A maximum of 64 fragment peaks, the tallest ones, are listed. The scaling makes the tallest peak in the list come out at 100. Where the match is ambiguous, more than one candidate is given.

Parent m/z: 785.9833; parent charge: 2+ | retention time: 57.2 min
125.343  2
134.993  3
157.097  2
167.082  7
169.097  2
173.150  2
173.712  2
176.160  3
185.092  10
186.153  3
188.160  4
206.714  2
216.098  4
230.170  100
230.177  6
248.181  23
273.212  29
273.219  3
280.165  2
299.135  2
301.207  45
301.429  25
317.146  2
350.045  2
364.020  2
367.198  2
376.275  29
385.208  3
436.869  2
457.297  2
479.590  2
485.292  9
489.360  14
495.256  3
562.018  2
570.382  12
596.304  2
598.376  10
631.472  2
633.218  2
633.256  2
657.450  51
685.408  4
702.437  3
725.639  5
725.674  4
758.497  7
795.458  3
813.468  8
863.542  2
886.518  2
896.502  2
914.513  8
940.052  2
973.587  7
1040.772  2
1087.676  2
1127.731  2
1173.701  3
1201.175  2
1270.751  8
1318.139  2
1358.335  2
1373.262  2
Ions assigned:
- y1 +K(tmt), 376.275
- y2 +L, 489.360
- y4 +PA, 657.450
- y5 +T, 758.497
- y7 +SQ, 973.587
- y9 +SI, 1173.701
- y10 +P, 1270.751
- b1 +(tmt)-A, 301.207
- b3 +PS, 485.292
- b4 +I, 598.376
- b5 +S, 685.408
- b6 +Q, 813.468
- b7 +T, 914.513
- b6-H2O, 795.458
- b7-H2O, 896.502
- a1, 273.212
- a3, 457.297
- a4, 570.382
- a7, 886.518
- internal PS-CO, 157.097
- internal PS-H2O, 167.082
- internal PA, 169.097
- internal PS, 185.092
- internal SQ, 216.098
- internal SQT-H2O, 299.135
- internal SQT, 317.146
- internal PSIS, 385.208
- intact tag, 230.170
Candidate: (tmt)-APSISQTPALK(tmt)
Certainty: confident
Elemental formula: C65[13C]8H125N15[15N]2O20; Precursor mass error: +1.6 ppm; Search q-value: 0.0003; Protein match: Phospholipase DDHD1 (Ddhd1, Q80YA3); Location: 249-259; Species: Mus musculus; Neutral mass: 1569.952 Da

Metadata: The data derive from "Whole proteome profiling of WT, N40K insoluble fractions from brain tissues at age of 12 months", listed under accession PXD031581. The biological material was derived from Mus musculus. Conditions of this sample: run type: fraction series; material: hippocampus; time: 12 months of age; extract: RIPA-insoluble fraction (8 M urea, 2% SDS); tmt mix: wild type and N40K transgenic; fraction: 15. Enzymatic digestion was performed using trypsin. Acquisition details: instrument Q Exactive HF, fragmentation HCD.